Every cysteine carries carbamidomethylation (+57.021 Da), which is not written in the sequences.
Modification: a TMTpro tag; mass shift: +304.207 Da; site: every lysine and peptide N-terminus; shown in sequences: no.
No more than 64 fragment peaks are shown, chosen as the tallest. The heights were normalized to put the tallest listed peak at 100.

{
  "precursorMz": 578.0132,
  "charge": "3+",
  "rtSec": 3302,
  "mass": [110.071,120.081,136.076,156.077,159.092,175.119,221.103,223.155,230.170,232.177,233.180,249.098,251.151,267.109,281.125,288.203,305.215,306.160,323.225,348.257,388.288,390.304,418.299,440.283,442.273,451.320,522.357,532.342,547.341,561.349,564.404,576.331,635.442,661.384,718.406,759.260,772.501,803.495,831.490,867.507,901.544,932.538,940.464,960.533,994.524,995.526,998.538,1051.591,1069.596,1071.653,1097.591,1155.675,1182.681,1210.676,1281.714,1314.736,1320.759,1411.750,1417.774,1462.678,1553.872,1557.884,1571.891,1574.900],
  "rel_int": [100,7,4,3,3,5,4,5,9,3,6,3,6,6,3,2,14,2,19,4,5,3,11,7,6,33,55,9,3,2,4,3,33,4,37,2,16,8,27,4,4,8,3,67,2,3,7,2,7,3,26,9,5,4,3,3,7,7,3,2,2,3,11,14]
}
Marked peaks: 110.071 [immonium H], 223.155 [internal HL-CO], 249.098 [internal EH-H2O], 251.151 [internal HL], 267.109 [internal EH], 305.215 [cleaved tag], 390.304 [a1], 418.299 [b1], 442.273 [y5-H2O^2], 451.320 [y1], 522.357 [y2], 532.342 [b2], 635.442 [y3], 661.384 [b3], 718.406 [b4], 772.501 [y4], 803.495 [a5], 831.490 [b5], 901.544 [y5], 932.538 [a6], 960.533 [b6], 1069.596 [a7], 1071.653 [y7], 1097.591 [b7], 1182.681 [y8-H2O], 1210.676 [b8], 1281.714 [b9], 1314.736 [y9]
Possible sequences: {"INEGLEHLAK": "near certain, 99%"}
PTMs: only the fixed ones; Molecular formula: C65[13C]14H132N16[15N]4O22; Share of listed intensity explained: 74%; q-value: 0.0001

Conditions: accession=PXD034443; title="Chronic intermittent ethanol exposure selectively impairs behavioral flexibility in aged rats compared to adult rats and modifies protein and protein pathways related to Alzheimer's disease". Species sampled: Rattus norvegicus. Recorded for this sample: material: hippocampus; time: aged (70 weeks old at start); tmt mix: ethanol gavage and water gavage rats; fraction: 3. For digestion, trypsin was used. The instrument used was Q Exactive HF.